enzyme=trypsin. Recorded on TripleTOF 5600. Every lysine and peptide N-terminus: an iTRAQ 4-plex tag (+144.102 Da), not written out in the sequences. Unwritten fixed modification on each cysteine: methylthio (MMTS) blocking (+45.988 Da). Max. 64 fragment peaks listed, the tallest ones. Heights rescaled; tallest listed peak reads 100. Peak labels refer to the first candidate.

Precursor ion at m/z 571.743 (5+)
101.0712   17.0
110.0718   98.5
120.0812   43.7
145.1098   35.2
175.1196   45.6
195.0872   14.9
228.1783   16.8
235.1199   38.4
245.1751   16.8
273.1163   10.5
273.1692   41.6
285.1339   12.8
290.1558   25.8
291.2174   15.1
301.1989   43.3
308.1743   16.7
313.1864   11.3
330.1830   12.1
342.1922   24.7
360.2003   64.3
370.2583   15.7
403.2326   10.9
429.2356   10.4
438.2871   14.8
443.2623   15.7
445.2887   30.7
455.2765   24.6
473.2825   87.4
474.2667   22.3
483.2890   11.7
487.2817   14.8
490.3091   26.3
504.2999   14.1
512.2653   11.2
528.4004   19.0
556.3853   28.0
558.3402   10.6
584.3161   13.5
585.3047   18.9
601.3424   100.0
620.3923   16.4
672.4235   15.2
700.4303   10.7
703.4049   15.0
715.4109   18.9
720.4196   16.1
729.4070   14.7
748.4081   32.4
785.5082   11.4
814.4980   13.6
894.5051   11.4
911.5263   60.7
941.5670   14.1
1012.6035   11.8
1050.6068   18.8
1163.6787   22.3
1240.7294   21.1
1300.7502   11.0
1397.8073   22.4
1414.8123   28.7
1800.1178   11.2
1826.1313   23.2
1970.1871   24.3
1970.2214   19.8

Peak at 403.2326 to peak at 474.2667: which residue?
Subtraction gives 71.0341, which matches the residue mass of alanine (A) (71.0371).

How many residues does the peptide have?
22 amino acid residues.

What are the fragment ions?
* 175.1196 = y1
* 403.2326 = y3
* 474.2667 = y4
* 715.4109 = y6
* 911.5263 = y8
* 1414.8123 = y12
* 1800.1178 = y14
* 1970.2214 = y16
* 273.1692 = b1
* 360.2003 = b2
* 473.2825 = b3
* 601.3424 = b4
* 748.4081 = b5
* 273.1163 = y2-17
* 585.3047 = y5-17
* 894.5051 = y8-17
* 1050.6068 = y9-17
* 1163.6787 = y10-17
* 1300.7502 = y11-17
* 1397.8073 = y12-17
* 342.1922 = b2-18
* 455.2765 = b3-18
* 584.3161 = b4-17
* 1012.6035 = b15-17^2
* 245.1751 = a1
* 445.2887 = a3
* 720.4196 = a5
* 195.0872 = int(HG)
* 235.1199 = int(PH)
* 285.1339 = int(FH)
* 308.1743 = int(HGL)
* 313.1864 = int(LQA)
* 370.2583 = int(KP)
* 700.4303 = int(PHLRPV)
* 101.0712 = immonium Q
* 110.0718 = immonium H
* 120.0812 = immonium F
* 145.1098 = whole tag

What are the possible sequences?
QSIQFHGLLKPHLRPVLQALDR
Estimated confidence: high
Alternatives: none close

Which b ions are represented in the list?
b1, b2, b3, b4 and b5.